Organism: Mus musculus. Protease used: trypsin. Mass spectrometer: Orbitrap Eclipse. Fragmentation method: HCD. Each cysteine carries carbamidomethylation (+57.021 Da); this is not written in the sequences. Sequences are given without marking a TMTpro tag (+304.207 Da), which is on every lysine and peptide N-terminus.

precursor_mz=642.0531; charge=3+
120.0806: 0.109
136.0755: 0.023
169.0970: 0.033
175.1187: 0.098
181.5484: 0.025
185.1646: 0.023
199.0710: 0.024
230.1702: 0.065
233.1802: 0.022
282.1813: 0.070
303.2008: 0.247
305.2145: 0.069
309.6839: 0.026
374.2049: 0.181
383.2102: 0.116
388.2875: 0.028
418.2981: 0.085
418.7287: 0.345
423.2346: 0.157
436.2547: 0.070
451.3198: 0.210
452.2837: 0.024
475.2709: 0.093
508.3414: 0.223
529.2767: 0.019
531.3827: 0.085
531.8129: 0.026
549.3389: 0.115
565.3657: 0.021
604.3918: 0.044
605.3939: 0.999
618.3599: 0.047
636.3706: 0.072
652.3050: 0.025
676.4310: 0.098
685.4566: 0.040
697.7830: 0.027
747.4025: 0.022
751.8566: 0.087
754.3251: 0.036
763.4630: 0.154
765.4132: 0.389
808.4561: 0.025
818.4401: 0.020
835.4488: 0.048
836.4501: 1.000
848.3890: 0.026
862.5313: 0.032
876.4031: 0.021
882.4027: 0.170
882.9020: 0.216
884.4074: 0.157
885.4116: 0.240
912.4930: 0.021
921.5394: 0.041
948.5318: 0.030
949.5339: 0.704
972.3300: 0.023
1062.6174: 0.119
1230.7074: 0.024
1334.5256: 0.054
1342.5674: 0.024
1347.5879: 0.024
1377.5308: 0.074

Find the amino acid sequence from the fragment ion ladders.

Precursor m/z 642.0531 at 3+ works out to 1923.137 Da neutral mass.

y ladder, starting at 19.018 for water plus a proton, read from the C-terminus:
y1 451.3198: +432.3020 = K(+304.21)
y2 508.3414: +57.0216 = G
y3 605.3939: +97.0525 = P
y4 676.4310: +71.0371 = A
y5 763.4630: +87.0320 = S
y6 862.5313: +99.0683 = V
Between the last y ion and the whole peptide (MH+): 1061.61 = a gap, not read here

b ions, from the N-terminus, starting at a proton (1.007):
b1 436.2547: +435.2474 = M with the terminal +304.21
b2 549.3389: +113.0842 = L/I
b3 636.3706: +87.0317 = S
b4 765.4132: +129.0426 = E
b5 836.4501: +71.0369 = A
b6 949.5339: +113.0838 = L/I
b7 1062.6174: +113.0835 = L/I

The peptide comes out as MLSEALLVSAPGK, calculated mass 1923.136 Da. The mass differences alone cannot distinguish L from I.

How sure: 0.99
Peak annotations: 169.0970: internal-AP, 303.2008: y3++, 305.2145: tag ion, 436.2547: b1, 451.3198: y1, 508.3414: y2, 549.3389: b2, 605.3939: y3, 618.3599: b3-H2O, 636.3706: b3, 676.4310: y4, 747.4025: b4-H2O, 763.4630: y5, 765.4132: b4, 808.4561: a5, 818.4401: b5-H2O, 836.4501: b5, 862.5313: y6, 921.5394: a6, 949.5339: b6, 1062.6174: b7, 1230.7074: b9-H2O